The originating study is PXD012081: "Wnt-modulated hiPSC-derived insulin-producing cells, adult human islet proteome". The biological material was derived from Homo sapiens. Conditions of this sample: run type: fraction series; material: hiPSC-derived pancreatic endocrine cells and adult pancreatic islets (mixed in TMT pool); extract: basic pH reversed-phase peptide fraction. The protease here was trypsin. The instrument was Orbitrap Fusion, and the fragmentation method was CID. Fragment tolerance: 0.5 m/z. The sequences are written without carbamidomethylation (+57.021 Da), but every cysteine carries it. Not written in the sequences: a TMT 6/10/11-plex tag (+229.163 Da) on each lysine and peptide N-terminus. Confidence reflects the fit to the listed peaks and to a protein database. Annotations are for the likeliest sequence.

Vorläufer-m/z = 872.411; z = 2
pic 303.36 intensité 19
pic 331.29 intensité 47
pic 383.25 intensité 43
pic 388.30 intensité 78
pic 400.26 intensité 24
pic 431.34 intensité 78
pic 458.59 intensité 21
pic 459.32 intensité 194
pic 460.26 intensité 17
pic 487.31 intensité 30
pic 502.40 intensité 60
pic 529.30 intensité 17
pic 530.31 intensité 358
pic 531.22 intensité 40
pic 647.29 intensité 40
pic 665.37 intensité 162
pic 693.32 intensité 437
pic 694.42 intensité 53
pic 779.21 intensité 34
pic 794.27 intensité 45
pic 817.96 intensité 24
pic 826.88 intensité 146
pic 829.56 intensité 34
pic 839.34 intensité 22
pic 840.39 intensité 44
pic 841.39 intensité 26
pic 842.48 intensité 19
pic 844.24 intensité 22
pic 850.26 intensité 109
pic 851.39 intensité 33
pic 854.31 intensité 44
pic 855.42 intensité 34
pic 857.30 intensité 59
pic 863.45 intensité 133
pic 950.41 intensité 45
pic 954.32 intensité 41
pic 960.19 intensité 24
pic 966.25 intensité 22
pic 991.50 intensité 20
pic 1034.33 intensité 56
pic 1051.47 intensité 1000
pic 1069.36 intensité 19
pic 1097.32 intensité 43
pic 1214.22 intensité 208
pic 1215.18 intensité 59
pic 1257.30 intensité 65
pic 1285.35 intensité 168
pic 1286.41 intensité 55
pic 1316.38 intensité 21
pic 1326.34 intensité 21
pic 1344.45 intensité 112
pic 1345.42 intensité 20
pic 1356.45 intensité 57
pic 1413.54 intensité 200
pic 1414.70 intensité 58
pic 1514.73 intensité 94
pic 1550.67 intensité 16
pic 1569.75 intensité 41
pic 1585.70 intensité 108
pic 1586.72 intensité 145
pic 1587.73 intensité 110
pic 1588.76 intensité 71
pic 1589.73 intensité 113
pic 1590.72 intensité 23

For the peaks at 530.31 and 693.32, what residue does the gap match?
The gap comes to 163.01. The residue that fits is tyrosine (Y), residue mass 163.06.

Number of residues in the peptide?
13 amino acid residues.

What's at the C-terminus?
Arginine, symbol R.

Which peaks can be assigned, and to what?
400.26 [y3 +PQR] | 487.31 [y4 +S] | 647.29 [y5 +C] | 794.27 [y6 +F] | 954.32 [y7 +C] | 1051.47 [y8 +P] | 1214.22 [y9 +Y] | 1285.35 [y10 +A] | 1356.45 [y11 +A] | 1413.54 [y12 +G] | 331.29 [b1 +T] | 388.30 [b2 +G] | 459.32 [b3 +A] | 530.31 [b4 +A] | 693.32 [b5 +Y] | 950.41 [b7 +PC] | 1097.32 [b8 +F] | 1344.45 [b10 +CS] | 1569.75 [b12 +PQ] | 383.25 [y3-NH3] | 1034.33 [y8-NH3] | 431.34 [a3] | 502.40 [a4] | 665.37 [a5] | 863.45 [precursor-H2O++] | 460.26 [b3 isotope] | 531.22 [b4 isotope] | 694.42 [b5 isotope] | 1215.18 [y9 isotope] | 1286.41 [y10 isotope] | 1345.42 [b10 isotope] | 1414.70 [y12 isotope]

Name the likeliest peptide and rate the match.
1. TGAAYPCFCSPQR (99%)

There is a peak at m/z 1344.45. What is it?
The signal at m/z 1344.45 is annotated b10: the first 10 residues (TGAAYPCFCS), charge 1+.

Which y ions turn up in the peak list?
y3, y4, y5, y6, y7, y8, y9, y10, y11 and y12.

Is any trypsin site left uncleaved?
There are none.